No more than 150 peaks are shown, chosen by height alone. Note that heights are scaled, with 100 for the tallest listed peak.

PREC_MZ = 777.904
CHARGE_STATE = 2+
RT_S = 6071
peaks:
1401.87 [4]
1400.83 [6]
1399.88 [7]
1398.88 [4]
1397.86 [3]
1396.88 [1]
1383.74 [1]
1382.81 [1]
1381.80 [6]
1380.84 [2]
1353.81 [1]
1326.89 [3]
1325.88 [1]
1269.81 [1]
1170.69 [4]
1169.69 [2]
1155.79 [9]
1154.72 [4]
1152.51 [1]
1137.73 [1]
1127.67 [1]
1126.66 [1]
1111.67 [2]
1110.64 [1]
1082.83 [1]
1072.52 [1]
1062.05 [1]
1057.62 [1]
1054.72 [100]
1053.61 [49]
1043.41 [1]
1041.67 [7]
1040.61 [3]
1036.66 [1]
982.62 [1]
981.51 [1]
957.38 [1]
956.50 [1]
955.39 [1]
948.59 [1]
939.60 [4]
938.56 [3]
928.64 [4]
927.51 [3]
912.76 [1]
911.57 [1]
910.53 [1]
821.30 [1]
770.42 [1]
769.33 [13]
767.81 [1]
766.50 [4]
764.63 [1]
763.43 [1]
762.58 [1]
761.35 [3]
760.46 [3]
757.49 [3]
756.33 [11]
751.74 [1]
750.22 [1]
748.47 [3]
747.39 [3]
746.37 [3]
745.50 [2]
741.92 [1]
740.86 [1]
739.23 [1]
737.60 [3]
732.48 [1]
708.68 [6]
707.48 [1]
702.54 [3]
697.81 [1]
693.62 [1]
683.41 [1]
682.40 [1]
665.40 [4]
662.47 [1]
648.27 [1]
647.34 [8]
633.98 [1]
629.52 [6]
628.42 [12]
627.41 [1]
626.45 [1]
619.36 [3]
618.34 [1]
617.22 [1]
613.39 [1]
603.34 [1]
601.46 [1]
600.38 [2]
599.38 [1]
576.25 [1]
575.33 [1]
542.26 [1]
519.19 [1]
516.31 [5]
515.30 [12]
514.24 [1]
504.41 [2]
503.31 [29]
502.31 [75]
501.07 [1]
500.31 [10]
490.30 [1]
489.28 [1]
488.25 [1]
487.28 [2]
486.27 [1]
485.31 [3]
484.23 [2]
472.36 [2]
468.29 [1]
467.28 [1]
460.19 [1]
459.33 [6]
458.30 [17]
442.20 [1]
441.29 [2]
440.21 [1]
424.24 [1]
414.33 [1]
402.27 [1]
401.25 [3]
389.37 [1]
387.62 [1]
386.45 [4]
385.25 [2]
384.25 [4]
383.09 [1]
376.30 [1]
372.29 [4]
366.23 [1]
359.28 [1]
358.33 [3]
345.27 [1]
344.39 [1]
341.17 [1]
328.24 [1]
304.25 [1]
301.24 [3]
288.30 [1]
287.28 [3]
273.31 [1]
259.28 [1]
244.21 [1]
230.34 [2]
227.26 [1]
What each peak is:
mz,ion
401.25,y3
502.31,y4
927.51,y7
1040.61,y8
287.28,b1
386.45,b2
515.30,b3
628.42,b4
938.56,b6
1053.61,b7
1154.72,b8
384.25,y3-NH3
484.23,y4-H2O
485.31,y4-NH3
358.33,a2
387.62,b2 iso1
402.27,y3 iso1
486.27,y4-NH3 iso1
503.31,y4 iso1
516.31,b3 iso1
629.52,b4 iso1
Top hit: [TMT6plex]-GVEIFYDTPER
Confidence: near certain, 99%
Chemical formula: C68[13C]4H108N15[15N]O22
Calculated monoisotopic mass: 1553.7929 Da
Cleavages seen: 7 of 10
Protein: AMP-activated protein kinase glycogen-binding domain-containing protein (PAPYR_6562, A0ABQ8UGH8)
Position in protein: 34-44
Precursor neutral mass: 1553.793 Da
Residues the ladder does not order: F5-Y6, P9-R11

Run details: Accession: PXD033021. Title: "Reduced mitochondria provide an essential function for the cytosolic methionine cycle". Sample origin: Paratrimastix pyriformis. Conditions of this sample: material: cells; tmt channels: differential centrifugation subcellular fractions (LOPIT). The sample was digested using trypsin. MS/MS on Orbitrap Fusion, fragmentation by CID. Fragment tolerance: 0.5 m/z.